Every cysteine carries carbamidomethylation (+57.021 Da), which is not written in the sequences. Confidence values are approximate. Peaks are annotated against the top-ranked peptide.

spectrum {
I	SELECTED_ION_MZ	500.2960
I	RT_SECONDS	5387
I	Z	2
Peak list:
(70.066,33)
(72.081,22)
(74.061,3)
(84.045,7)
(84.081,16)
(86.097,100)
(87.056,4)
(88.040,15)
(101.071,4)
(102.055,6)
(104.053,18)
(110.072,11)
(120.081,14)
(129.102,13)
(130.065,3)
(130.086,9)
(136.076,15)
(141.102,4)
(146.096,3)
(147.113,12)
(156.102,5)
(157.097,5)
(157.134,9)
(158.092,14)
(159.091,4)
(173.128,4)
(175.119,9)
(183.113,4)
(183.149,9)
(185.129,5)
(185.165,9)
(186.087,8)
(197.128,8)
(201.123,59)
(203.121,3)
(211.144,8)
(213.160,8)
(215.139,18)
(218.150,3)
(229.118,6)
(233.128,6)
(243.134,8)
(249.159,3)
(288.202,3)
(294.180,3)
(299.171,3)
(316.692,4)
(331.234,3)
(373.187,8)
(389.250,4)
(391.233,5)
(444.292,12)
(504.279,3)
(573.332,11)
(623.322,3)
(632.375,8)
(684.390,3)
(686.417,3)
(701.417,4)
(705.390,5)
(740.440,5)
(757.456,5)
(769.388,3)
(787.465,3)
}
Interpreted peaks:
m/z 175.119: y1 +R
m/z 288.202: y2 +L
m/z 444.292: y4 +GV
m/z 573.332: y5 +E
m/z 686.417: y6 +L
m/z 757.456: y7 +A
m/z 243.134: b2 +EL
m/z 158.092: y1-NH3
m/z 102.055: a1
m/z 215.139: a2
m/z 72.081: V immonium
m/z 84.045: E-H2O immonium
m/z 86.097: L/I immonium
Ranking:
  ELALEGVLR | 0.90
Formula: C44H78N12O14
Calculated mass: 998.5760 Da
Matched intensity: 35%
Bonds covered: 6 of 8
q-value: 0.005
Protein match: tRNA (32-2'-O)-methyltransferase regulator THADA (LOC127372226, A0A8P4KSA4)
Residues: 1550-1558
Organism: Dicentrarchus labrax
Residues the ladder does not order: E1-L2, G6-V7

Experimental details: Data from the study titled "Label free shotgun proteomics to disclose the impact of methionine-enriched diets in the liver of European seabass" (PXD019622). The analysed material came from Dicentrarchus labrax. Experimental condition: material: liver; time: 85 days of feeding. The proteins underwent trypsin digestion. The spectra were recorded on Q Exactive.